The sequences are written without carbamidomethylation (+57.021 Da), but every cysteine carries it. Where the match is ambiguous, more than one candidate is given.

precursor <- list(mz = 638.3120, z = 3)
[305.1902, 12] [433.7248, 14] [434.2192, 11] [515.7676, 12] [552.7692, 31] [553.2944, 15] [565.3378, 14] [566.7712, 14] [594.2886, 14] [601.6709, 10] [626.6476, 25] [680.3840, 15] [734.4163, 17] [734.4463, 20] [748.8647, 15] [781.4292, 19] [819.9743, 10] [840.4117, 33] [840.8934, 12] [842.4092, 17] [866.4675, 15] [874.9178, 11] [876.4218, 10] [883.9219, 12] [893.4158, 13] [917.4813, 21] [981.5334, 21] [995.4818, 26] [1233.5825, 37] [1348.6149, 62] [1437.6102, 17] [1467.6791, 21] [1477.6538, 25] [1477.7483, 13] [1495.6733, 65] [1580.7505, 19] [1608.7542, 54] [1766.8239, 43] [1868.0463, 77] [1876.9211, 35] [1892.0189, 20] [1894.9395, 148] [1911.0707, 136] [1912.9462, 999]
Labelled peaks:
305.1902  y3
433.7248  b7^2+
565.3378  y5
566.7712  b9^2+
781.4292  y7
840.4117  b14^2+
874.9178  b15-H2O^2+
883.9219  b15^2+
995.4818  b8
1233.5825  b10
1348.6149  b11
1467.6791  a12
1477.6538  b12-H2O
1495.6733  b12
1608.7542  b13
1766.8239  b15
1912.9462  parent
Putative peptide: FSRSPYQEHTDFLASK (prob. 90%)
Formula: C86H125N23O27 | Theoretical neutral mass: 1911.9115 Da | Precursor mass error: +1.4 ppm | Share of listed intensity explained: 65% | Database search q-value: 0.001 | Neutral mass: 1911.914 Da | Stretches of unproven order: F1-Q7

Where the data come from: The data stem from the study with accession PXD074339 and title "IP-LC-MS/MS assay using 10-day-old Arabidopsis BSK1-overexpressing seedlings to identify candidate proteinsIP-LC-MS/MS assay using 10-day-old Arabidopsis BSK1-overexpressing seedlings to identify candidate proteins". The biological material was derived from Arabidopsis thaliana. Sample conditions: material: seedlings; time: 10 days; extract: anti-GFP immunoprecipitation. The proteins had been digested by trypsin. Instrument: timsTOF Pro; fragmentation: CID.